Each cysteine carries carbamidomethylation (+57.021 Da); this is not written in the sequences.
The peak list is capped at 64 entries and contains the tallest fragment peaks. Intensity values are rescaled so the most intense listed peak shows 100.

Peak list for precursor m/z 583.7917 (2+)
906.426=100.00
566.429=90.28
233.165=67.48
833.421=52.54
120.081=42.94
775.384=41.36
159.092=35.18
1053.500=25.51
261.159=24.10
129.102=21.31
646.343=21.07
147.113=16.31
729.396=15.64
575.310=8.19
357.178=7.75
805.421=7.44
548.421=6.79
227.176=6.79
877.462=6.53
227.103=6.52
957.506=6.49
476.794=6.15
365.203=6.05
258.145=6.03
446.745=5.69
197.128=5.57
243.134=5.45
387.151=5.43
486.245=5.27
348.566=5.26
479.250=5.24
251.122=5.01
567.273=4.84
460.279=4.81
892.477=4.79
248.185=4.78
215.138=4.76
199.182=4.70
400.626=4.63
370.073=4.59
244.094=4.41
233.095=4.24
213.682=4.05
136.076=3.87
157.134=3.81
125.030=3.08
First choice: LFMEADAIEK
Posterior probability: 99%
Modifications: none
Formula: C52H83N11O17S
Calculated mass: 1165.5689 Da
Mass error: -0.1 ppm
Explained intensity: 54%
Cleavages seen: 7 of 9
Protein's organism: Trichoplusia ni
Labelled peaks: 147.113 (y1) | 460.279 (y4) | 575.310 (y5) | 646.343 (y6) | 775.384 (y7) | 906.426 (y8) | 1053.500 (y9) | 261.159 (b2) | 129.102 (y1-H2O) | 258.145 (y2-H2O) | 233.165 (a2) | 215.138 (int IE-CO) | 243.134 (int IE) | 387.151 (int EADA) | 120.081 (Imm-F)

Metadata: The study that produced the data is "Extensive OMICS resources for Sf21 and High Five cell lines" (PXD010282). The study's record names Spodoptera frugiperda and Trichoplusia ni. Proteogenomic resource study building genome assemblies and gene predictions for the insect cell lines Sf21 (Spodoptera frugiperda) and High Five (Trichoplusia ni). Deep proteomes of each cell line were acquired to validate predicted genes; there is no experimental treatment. Sample conditions: strain: High Five; material: cells; extract: tryptic peptides, high pH reversed-phase prefractionated; method: MaxQuant Andromeda peak list, HCD FTMS. The proteins underwent trypsin digestion. Fragment peaks have been charge-reduced to 1+ wherever their charge could be determined.